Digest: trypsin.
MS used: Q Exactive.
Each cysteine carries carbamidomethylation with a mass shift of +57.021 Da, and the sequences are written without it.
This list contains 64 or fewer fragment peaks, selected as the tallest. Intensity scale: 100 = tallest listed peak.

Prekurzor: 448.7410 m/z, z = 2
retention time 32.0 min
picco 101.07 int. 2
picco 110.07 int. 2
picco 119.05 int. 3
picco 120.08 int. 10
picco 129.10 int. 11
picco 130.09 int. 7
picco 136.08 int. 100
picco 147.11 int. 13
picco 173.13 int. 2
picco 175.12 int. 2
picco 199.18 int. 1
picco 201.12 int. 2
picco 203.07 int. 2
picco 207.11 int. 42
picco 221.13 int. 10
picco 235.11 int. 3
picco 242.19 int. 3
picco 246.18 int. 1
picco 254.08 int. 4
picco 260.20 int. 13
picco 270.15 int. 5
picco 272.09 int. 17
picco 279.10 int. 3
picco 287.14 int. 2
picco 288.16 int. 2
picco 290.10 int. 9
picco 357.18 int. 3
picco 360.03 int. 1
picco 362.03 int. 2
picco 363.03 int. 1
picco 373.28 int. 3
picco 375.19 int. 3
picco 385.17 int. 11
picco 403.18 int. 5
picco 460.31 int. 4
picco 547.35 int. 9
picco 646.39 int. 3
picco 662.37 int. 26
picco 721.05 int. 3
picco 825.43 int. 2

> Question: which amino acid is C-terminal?
Lysine (K)

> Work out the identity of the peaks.
129.10 y1-18; 130.09 y1-17; 136.08 immonium Y; 147.11 y1; 173.13 internal SL-28; 201.12 internal SL; 203.07 internal DS; 207.11 a2; 235.11 b2; 242.19 y2-18; 260.20 y2; 270.15 internal SSL-18; 272.09 internal DSS-18; 279.10 internal YD; 288.16 internal SSL; 290.10 internal DSS; 373.28 y3; 403.18 internal DSSL; 460.31 y4; 547.35 y5; 662.37 y6; 825.43 y7

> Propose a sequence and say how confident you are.
AYDSSLLK [0.99]

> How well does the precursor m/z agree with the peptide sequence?
Calculated m/z: 448.7398; error: +2.6 ppm.

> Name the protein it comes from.
Pyruvate ferredoxin/flavodoxin oxidoreductase (TPE_0803, S6A867, Treponema pedis), residues 708 to 715.

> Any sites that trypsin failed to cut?
Zero missed sites.

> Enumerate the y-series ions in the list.
y1, y2, y3, y4, y5, y6 and y7.